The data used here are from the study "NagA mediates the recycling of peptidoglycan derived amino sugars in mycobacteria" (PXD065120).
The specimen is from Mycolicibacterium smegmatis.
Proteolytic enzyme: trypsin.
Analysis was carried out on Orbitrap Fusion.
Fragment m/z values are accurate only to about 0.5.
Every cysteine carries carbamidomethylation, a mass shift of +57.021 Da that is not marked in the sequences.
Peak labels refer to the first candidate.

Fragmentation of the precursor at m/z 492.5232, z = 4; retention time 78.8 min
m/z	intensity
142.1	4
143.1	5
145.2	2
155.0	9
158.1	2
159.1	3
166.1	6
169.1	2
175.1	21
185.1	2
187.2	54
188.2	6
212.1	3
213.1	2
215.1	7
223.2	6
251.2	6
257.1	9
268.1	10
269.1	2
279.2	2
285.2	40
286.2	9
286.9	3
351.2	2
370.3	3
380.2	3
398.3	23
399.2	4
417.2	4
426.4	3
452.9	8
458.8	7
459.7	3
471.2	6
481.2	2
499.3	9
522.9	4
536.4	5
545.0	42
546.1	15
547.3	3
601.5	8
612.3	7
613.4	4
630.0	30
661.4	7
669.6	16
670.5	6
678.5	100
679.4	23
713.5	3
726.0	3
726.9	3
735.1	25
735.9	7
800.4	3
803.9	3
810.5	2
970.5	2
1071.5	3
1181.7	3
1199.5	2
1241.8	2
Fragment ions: y1 +R 175.1; y3 +LE 417.2; y5 +DE 661.4; y7²⁺ +VR 458.8; y9²⁺ +TA 545.0; y10²⁺ +L 601.5; y11²⁺ +G 630.0; y12²⁺ +P 678.5; y13²⁺ +L 735.1; b2 +TI 215.1; b4 +FH 499.3; b5 +L 612.3; y1-NH3 158.1; y6-NH3 800.4; y8-NH3 970.5; y9-NH3 1071.5; y12-H2O²⁺ 669.6; a2 187.2; a4 471.2
Peptide call: TIFHLPGLTAVRDELER
Est. probability: 99%
Formula: C88H143N25O26; Calculated mass: 1966.0636 Da; Precursor error: +0.0 ppm; Bonds covered: 10 of 16; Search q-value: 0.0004; Source protein: Formyltetrahydrofolate deformylase (purU, I7FIK2); Residues: 110-126; Protein's organism: Mycolicibacterium smegmatis; Residues whose order the peaks leave open: T1-I2, F3-H4, T9-A10, V11-R12, D13-E14, L15-E16